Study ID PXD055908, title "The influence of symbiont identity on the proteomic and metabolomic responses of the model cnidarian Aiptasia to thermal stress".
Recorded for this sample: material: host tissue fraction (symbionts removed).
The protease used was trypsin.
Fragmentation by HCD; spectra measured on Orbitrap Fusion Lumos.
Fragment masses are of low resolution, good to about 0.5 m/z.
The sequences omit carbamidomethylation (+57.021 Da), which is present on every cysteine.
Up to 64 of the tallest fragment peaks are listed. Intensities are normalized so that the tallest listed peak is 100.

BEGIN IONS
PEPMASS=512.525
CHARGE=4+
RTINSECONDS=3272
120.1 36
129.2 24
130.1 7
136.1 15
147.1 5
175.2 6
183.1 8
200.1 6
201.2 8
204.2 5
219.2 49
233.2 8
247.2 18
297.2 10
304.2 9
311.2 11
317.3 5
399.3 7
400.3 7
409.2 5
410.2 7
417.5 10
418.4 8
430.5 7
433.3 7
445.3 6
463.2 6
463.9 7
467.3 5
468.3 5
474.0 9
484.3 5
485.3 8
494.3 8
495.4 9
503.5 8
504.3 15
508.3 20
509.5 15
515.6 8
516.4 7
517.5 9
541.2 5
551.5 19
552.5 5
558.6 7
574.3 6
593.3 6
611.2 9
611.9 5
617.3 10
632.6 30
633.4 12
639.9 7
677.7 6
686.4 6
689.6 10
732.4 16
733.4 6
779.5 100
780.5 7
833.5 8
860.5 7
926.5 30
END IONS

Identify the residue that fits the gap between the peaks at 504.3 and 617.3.
That is a gap of 113.0, so it matches leucine or isoleucine (L/I) (residue mass 113.1).

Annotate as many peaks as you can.
175.2 = y1 +R | 304.2 = y2 +E | 433.3 = y3 +E | 504.3 = y4 +A | 617.3 = y5 +L | 732.4 = y6 +D | 551.5 = y10(2+) | 632.6 = y11(2+) +Y | 689.6 = y12(2+) +L | 200.1 = b2 +QA | 474.0 = b8(2+) | 183.1 = b2-NH3 | 311.2 = b3-NH3 | 409.2 = b4-H2O | 410.2 = b4-NH3 | 508.3 = prec-H2O(4+) | 136.1 = immonium Y | 733.4 = y6 iso1

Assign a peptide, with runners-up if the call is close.
QAQVDKLYAGLKDLAEER (confident, 99%)

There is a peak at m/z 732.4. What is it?
m/z 732.4 is assigned as y6, that is, the last 6 residues (DLAEER), charge 1+.